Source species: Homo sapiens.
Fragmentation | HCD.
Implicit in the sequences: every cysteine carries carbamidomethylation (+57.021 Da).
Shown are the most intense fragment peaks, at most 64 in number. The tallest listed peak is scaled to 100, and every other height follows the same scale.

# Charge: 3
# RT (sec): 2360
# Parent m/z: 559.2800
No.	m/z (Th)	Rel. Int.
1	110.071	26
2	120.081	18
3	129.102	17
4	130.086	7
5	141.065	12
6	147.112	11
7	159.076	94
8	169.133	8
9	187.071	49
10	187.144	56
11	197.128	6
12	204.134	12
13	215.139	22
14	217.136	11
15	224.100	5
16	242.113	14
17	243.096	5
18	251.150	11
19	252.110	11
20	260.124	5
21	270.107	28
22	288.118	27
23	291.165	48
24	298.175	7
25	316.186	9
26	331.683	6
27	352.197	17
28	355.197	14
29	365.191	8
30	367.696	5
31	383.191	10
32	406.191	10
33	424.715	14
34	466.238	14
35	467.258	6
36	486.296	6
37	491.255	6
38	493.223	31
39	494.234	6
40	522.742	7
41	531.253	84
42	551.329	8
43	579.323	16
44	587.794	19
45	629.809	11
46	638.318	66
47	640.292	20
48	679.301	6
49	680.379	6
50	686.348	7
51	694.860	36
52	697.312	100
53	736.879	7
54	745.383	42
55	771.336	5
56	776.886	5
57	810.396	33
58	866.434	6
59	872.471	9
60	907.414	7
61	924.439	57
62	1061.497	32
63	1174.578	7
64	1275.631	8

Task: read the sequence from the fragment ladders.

The precursor at m/z 559.2800, charge 3+, has a neutral mass of 1674.818 Da.

y series (read from the C-terminus; start 19.018, water plus a proton):
y1 147.112: +128.094 = K
y2 204.134: +57.022 = G
y3 291.165: +87.031 = S
y4 406.191: +115.026 = D
y5 493.223: +87.032 = S
y6 640.292: +147.069 = F
y7 697.312: +57.020 = G
y8 810.396: +113.084 = L/I
y9 924.439: +114.043 = N
y10 1061.497: +137.058 = H
y11 1174.578: +113.081 = L/I
y12 1275.631: +101.053 = T
Step from the last y ion to MH+: 400.19 = unidentified residues

b ions read from the N-terminal end; the starting point is a proton (1.007):
b ion 187.071: +186.064 = possibly W, or A + D, or E + G
b ion 288.118: +101.047 = T
b ion 866.434: +578.316 = unidentified residues

From b 288.118, y 1275.631 and the neutral mass: 113.08 = L/I

Sequence with mass gaps: [186.064 Da]TLTLHNLGFSDSGK. Read L as L or I.

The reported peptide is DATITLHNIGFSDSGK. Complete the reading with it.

- DA: calculated 186.064, observed 186.064
Total: 1674.821 Da calculated, 1674.818 Da from the precursor.

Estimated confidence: very high
Assignments:
  110.07 imm. H
  120.08 imm. F
  129.10 y1-H2O
  130.09 y1-NH3
  147.11 y1
  159.08 a2
  187.07 b2
  187.14 TI-CO internal
  197.13 TI-H2O internal
  204.13 y2
  215.14 TI internal
  251.15 LH internal
  252.11 HN internal
  260.12 a3
  270.11 b3-H2O
  288.12 b3
  291.17 y3
  298.18 TIT-H2O internal
  316.19 TIT internal
  352.20 TLH internal
  365.19 LHN internal
  367.70 b7-H2O^2
  383.19 b4-H2O
  406.19 y4
  424.72 b8-H2O^2
  466.24 TLHN internal
  493.22 y5
  522.74 y10-NH3^2
  531.25 y10^2
  587.79 y11^2
  629.81 y12-NH3^2
  638.32 y12^2
  640.29 y6
  679.30 y7-H2O
  686.35 y13-NH3^2
  694.86 y13^2
  697.31 y7
  745.38 y14^2
  810.40 y8
  866.43 b8
  907.41 y9-NH3
  924.44 y9
  1061.50 y10
  1174.58 y11
  1275.63 y12